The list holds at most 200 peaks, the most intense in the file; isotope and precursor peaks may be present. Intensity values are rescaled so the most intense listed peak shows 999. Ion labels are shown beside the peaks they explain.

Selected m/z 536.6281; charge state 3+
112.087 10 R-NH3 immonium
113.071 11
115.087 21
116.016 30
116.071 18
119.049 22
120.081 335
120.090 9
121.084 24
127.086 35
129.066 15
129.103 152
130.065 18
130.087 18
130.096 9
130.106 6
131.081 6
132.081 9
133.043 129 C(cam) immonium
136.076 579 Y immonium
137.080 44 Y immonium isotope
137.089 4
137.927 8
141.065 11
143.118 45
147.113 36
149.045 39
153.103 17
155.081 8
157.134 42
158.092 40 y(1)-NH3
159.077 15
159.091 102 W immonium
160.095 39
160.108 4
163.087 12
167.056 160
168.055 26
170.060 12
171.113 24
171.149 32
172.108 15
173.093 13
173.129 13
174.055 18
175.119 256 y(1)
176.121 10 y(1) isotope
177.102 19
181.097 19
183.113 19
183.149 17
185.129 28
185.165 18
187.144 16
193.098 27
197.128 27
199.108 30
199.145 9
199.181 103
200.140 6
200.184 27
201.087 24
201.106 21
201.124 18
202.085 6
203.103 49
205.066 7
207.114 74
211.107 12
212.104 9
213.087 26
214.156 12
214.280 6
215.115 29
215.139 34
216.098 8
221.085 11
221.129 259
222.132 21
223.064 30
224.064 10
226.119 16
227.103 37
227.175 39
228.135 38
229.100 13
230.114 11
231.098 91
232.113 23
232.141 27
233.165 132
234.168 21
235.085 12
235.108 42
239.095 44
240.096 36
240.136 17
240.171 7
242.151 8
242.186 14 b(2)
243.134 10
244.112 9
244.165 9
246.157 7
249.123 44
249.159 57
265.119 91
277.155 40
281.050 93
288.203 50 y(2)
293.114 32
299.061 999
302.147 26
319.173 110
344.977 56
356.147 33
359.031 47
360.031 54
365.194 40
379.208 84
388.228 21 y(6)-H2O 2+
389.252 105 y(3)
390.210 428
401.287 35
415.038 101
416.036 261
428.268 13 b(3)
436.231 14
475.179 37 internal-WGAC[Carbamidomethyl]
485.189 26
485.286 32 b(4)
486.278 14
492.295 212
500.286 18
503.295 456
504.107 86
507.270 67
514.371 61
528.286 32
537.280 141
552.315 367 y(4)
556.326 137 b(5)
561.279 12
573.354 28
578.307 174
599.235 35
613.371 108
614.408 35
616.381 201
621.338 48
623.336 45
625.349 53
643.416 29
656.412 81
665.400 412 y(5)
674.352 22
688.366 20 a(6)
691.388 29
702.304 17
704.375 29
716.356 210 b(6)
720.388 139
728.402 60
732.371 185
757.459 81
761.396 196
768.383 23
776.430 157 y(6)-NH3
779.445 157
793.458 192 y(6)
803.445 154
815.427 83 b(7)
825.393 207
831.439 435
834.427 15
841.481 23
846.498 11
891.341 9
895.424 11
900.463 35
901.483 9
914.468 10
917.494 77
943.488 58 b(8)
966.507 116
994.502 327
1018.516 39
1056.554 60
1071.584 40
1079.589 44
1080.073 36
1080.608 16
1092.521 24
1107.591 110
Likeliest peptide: KLWGAC[Carbamidomethyl]VQLYTLR 99%
Modifications: carbamidomethylation on C6 | Chemical formula: C74H118N20O18S | Calculated mass: 1606.8654 Da | Matched intensity: 23% | Cleavages seen: 11 of 12 | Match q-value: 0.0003 | Neutral mass: 1606.862 Da | Stretches of unproven order: K1-L2

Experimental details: The sample originates from Enterobacter cloacae. Experimental condition: strain: ATCC 23355; material: cell lysate; extract: streptavidin enrichment of click-labelled proteins. enzyme=trypsin. Which instrument? Q Exactive Plus. Fragment m/z values are singly charged equivalents where a charge could be assigned, and as recorded otherwise.